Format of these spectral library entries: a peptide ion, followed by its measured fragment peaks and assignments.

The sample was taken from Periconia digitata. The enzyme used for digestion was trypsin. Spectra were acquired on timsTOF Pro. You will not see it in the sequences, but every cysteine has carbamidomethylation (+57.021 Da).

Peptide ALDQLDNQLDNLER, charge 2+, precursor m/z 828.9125
300.150 1 b3
304.158 2 y2
357.173 1 internal-LDQ
417.241 2 y3
428.209 7 b4
455.173 1
513.300 3 a5
524.269 2 b5-NH3
531.281 6 y4
541.293 7 b5
639.295 1 b6-NH3
646.310 15 y5
656.320 6 b6
670.827 1 y11-NH3^2
759.395 13 y6
770.362 3 b7
784.876 1 y13-NH3^2
787.389 2
819.901 3 precursor-H2O^2
870.428 1 y7-NH3
881.397 4 b8-NH3
887.455 7 y7
898.422 6 b8
984.459 1 y8-NH3
994.470 2 b9-NH3
1001.496 11 y8
1011.510 4 b9
1099.492 2 y9-NH3
1116.524 18 y9
1126.532 2 b10
1229.605 9 y10
1240.587 2 b11
1353.664 1 b12
1357.654 10 y11
1437.662 1
1455.660 6 y12-NH3
1472.701 15 y12
1507.687 3
1526.708 2
1585.768 2 y13
1595.740 2
1604.752 3
1621.767 4
1639.785 25
1656.808 100 precursor
Chance of being right: 0.99

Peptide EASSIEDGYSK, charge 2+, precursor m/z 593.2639
314.073 2
331.199 2
339.132 4
357.137 3 b4-H2O
375.147 2 b4
398.713 6
424.211 7
442.225 7
447.242 16
447.672 2
452.213 7
454.223 15 y4
460.238 3
470.231 3
478.251 3
493.232 5 y9^2
525.242 2
527.229 2
542.282 2
550.225 3
561.715 2
566.250 4
569.252 21 y5
570.732 3
575.296 4
583.711 4
609.250 2
618.333 2
657.368 3
659.252 4
680.277 14 y6-H2O
689.382 3
698.294 100 y6
700.299 2
737.229 2
771.314 2 b8-H2O
794.380 2
796.431 14
811.375 44 y7
842.387 8
843.431 4
845.392 3
858.358 3
862.462 4
876.388 4
880.400 4 y8-H2O
893.459 6
898.410 30 y8
942.424 3
943.436 7
945.420 4
955.516 8
957.476 2
972.471 6
974.487 3
977.421 5
985.443 48 y9
1056.470 3 y10
1124.472 5
1167.526 13
1170.516 9
1184.494 29
1185.517 10 precursor
1187.485 3
Chance of being right: 0.99

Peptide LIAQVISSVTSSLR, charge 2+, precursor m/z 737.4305
271.173 2 y2-NH3
283.136 2
298.208 3 b3
315.235 3
326.236 2
375.231 5 y3
398.270 2 a4
411.282 5
426.267 14 b4
437.271 4
462.269 3 y4
497.347 6
500.262 2
525.335 40 b5
534.273 2
563.312 23 y5
579.825 5 y11-H2O^2
582.294 4
593.401 4
606.827 2
610.420 2 a6
621.397 3 b6-NH3
638.419 7 b6
639.414 3
654.328 2
656.844 2
662.381 9 y6
664.385 3
667.371 4
670.848 2
679.337 2
681.383 10
684.309 2
698.367 3
700.370 3
725.458 5 b7
728.427 3 precursor-H2O^2
728.898 5
735.378 2
749.405 30 y7
768.421 4
794.469 2 b8-H2O
812.466 2 b8
818.435 2 y8-H2O
836.441 94 y8
843.456 2
893.539 2 b9-H2O
913.561 3
931.522 3 y9-H2O
949.528 95 y9
1012.473 2
1012.601 3 b10
1048.592 48 y10
1067.580 2
1084.591 2
1092.514 2
1102.514 3
1159.630 2 y11-NH3
1164.621 19
1176.649 9 y11
1177.660 15
1247.685 40 y12
1473.853 100 precursor
1476.504 3
Chance of being right: 0.99